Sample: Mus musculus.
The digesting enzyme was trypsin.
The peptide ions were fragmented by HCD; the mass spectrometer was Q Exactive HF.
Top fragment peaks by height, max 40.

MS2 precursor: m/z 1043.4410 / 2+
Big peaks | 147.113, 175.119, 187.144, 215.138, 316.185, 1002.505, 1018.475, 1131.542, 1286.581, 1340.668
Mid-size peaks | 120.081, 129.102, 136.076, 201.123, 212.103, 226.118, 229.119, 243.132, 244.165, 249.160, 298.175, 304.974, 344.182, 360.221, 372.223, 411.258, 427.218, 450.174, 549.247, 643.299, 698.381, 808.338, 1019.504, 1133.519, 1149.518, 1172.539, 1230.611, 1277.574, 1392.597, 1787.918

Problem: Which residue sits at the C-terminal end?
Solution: R = arginine.

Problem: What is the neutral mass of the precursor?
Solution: 2084.867 Da; that is (m/z − 1.00728) times 2.

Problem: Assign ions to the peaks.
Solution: 136.076 is immonium Y | 175.119 is y1 | 249.160 is a2 | 450.174 is y3 | 549.247 is y4 | 808.338 is y6 | 1018.475 is y8 | 1149.518 is y9 | 1277.574 is y10 | 1392.597 is y11

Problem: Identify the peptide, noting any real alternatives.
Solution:
1. LYC[Carbamidomethyl]EQDQMPIC[Carbamidomethyl]VVC[Carbamidomethyl]DR, probability 99%

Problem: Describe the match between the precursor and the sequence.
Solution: m/z (calc) = 1043.4467; error = -5.4 ppm.

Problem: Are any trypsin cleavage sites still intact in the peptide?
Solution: None were missed.

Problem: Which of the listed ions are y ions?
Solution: y1, y3, y4, y6, y8, y9, y10 and y11.

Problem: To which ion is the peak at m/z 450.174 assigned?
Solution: The signal at m/z 450.174 is annotated y3: the last 3 residues (CDR), charge 1+.